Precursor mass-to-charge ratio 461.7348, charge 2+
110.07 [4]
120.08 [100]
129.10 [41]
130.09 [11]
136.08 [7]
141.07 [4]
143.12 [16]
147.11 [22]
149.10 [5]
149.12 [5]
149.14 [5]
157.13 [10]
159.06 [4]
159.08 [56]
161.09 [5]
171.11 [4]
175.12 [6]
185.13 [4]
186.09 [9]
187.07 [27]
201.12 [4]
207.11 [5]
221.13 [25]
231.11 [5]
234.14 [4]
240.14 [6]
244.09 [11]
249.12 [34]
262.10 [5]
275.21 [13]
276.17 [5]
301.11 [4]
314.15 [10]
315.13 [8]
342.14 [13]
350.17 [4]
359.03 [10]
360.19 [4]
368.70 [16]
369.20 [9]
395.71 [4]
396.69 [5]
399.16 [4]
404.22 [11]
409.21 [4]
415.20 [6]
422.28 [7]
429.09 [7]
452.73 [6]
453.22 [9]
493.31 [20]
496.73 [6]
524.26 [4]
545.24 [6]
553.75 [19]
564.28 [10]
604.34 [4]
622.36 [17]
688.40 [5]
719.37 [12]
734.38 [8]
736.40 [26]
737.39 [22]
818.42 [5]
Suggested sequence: DANEAFKK [high]
Modifications: none
Formula: C40H63N11O14
Precursor error: -0.6 ppm
Backbone bonds with an ion: 7 of 7
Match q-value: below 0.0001
Peak labels: 120.08 -> immonium F, 159.08 -> a2, 129.10 -> y1-H2O, 187.07 -> b2, 736.40 -> y6, 147.11 -> y1, 493.31 -> y4, 622.36 -> y5, 368.70 -> y6++, 275.21 -> y2, 719.37 -> y6-NH3, 244.09 -> internal-NE, 404.22 -> y7++, 130.09 -> y1-NH3, 453.22 -> p-NH3++, 186.09 -> internal-AN, 315.13 -> internal-ANE, 422.28 -> y3, 452.73 -> p-H2O++, 276.17 -> internal-FK, 301.11 -> b3, 395.71 -> y7-NH3++, 604.34 -> y5-H2O, 360.19 -> y6-NH3++

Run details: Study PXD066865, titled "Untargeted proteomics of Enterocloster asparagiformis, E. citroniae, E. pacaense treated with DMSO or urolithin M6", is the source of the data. Recorded for this sample: material: cell lysate; treatment: vehicle (DMSO); time: 4 h. The peptides result from digestion with trypsin. Acquired on Orbitrap Fusion.